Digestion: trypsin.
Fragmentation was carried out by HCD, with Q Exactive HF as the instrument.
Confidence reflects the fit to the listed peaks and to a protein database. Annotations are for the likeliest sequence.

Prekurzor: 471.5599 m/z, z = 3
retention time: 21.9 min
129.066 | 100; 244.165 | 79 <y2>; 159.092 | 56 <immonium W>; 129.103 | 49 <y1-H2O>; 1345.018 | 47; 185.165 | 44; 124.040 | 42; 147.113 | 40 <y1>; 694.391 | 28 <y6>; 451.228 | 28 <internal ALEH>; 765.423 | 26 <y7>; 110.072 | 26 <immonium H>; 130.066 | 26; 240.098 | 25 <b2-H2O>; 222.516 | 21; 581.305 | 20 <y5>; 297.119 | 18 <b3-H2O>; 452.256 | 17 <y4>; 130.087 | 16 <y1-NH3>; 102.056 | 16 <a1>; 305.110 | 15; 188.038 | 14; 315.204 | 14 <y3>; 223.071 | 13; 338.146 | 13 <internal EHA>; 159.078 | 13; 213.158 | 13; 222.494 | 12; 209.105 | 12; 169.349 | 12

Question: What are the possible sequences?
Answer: EQGM(ox)WALEHAPK, probability 99%

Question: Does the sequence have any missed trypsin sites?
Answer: It has none.

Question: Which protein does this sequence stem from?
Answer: Leukotriene A-4 hydrolase homolog (SMACR_09169, A0A8S9A0X3), residues 380 to 391.

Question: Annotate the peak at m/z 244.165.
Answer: The peak at m/z 244.165 belongs to y2, i.e. the last 2 residues (PK), charge 1+.

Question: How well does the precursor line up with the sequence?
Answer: The calculated m/z equals 471.5591; accordingly, the error equals +1.7 ppm.